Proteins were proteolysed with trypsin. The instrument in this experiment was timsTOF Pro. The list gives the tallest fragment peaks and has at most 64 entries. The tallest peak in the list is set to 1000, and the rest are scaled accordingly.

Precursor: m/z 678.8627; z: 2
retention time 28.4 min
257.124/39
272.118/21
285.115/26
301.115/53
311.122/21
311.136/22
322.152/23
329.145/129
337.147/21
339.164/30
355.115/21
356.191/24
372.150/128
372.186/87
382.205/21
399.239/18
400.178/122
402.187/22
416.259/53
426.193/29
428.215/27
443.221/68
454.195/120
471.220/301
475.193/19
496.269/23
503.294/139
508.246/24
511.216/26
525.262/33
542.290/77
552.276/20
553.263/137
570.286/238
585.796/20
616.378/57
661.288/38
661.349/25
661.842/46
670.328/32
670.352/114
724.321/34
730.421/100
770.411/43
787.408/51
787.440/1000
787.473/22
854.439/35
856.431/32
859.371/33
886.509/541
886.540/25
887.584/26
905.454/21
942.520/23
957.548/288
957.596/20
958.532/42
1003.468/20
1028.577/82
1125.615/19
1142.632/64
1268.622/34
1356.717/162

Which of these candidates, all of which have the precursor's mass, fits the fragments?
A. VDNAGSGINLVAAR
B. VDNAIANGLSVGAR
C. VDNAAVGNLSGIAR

It is C, VDNAAVGNLSGIAR.

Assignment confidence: confident
Fragment ions:
  787.440 y8
  886.509 y9
  471.220 b5
  957.548 y10
  570.286 b6
  1356.717 prec
  503.294 y5
  553.263 b6-NH3
  329.145 b3
  372.150 internal-DNAA
  400.178 b4
  454.195 b5-NH3
  670.352 prec-NH3^2+
  730.421 y7
  372.186 a4
  1028.577 y11
  542.290 a6
  443.221 a5
  1142.632 y12
  616.378 y6
  416.259 y4
  301.115 internal-DNA
  770.411 y8-NH3
  257.124 internal-NAA
  854.439 b9
  724.321 b8-NH3
  356.191 internal-NAAV
  311.136 b3-H2O
  552.276 b6-H2O
  1125.615 y12-NH3
  399.239 y4-NH3